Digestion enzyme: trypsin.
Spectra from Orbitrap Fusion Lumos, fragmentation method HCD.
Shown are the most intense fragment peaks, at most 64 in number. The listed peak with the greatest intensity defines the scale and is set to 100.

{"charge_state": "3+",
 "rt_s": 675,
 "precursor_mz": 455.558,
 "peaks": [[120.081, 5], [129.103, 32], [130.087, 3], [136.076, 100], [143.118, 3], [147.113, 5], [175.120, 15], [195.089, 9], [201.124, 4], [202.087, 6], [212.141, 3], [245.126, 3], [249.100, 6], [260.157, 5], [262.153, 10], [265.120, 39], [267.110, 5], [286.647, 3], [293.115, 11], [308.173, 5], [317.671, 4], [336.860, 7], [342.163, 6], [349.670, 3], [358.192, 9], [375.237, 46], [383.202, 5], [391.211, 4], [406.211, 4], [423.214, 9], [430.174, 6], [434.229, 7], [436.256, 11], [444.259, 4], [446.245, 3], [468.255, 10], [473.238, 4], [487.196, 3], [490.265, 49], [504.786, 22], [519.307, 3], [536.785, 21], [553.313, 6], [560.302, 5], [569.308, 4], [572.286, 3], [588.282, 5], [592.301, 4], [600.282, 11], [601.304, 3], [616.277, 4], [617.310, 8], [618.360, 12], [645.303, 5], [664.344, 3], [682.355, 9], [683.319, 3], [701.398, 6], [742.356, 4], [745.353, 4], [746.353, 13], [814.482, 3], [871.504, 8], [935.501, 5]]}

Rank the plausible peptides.
1. YEHGLM[+15.9949]KDLSR, 0.99

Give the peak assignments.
[(175.120, "y1"), (262.153, "y2"), (375.237, "y3"), (490.265, "y4"), (618.360, "y5"), (383.202, "y6^2"), (935.501, "y8"), (468.255, "y8^2"), (536.785, "y9^2"), (358.192, "y9^3"), (601.304, "y10^2"), (293.115, "b2"), (430.174, "b3"), (487.196, "b4"), (600.282, "b5"), (245.126, "y2-17"), (473.238, "y4-17"), (701.398, "y6-64"), (814.482, "y7-64"), (871.504, "y8-64"), (436.256, "y8-64^2"), (504.786, "y9-64^2"), (569.308, "y10-64^2"), (592.301, "y10-18^2"), (683.319, "b6-64"), (265.120, "a2"), (572.286, "a5"), (434.229, "parent-64^3"), (195.089, "int. HG"), (201.124, "int. LS"), (249.100, "int. EH-18"), (267.110, "int. EH"), (308.173, "int. HGL"), (446.245, "int. GLM[+15.9949]K"), (136.076, "immonium Y")]